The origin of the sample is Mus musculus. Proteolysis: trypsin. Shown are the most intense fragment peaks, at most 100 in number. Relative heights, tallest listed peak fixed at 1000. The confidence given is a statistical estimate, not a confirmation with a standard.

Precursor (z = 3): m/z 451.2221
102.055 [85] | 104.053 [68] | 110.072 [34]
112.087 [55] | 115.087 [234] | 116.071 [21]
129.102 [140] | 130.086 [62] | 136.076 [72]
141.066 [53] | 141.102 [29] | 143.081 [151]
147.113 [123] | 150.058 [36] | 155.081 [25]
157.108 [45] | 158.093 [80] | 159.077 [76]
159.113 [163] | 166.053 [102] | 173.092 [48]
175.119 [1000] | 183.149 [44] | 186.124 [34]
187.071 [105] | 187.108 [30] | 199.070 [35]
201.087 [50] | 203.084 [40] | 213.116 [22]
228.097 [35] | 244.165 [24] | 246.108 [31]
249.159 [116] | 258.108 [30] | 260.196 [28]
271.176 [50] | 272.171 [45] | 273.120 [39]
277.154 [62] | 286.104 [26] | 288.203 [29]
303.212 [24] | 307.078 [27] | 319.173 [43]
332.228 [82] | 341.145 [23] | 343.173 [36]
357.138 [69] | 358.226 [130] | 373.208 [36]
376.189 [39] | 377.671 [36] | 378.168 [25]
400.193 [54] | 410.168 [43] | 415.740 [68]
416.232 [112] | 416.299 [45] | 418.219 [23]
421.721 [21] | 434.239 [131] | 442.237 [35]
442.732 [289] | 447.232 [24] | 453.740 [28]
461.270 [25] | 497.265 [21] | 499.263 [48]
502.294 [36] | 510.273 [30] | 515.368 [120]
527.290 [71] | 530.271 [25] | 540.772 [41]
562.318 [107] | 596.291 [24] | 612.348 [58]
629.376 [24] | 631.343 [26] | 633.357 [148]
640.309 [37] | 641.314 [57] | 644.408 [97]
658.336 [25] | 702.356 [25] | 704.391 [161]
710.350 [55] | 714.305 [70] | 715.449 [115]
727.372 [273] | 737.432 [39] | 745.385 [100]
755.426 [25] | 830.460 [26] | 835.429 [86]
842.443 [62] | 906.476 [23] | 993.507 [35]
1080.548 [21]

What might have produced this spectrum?
AAESSAMAATEK(cam)K, very likely

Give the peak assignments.
147.113	y1
332.228	y2
461.270	y3
562.318	y4
633.357	y5
704.391	y6
835.429	y7
418.219	y7^2+
906.476	y8
453.740	y8^2+
993.507	y9
497.265	y9^2+
1080.548	y10
540.772	y10^2+
143.081	b2
129.102	y1-H2O
130.086	y1-NH3
596.291	y11-H2O^2+
341.145	b4-H2O
115.087	a2
228.097	internal SSA-H2O
246.108	internal SSA
102.055	Imm-E
104.053	Imm-M

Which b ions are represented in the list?
b2.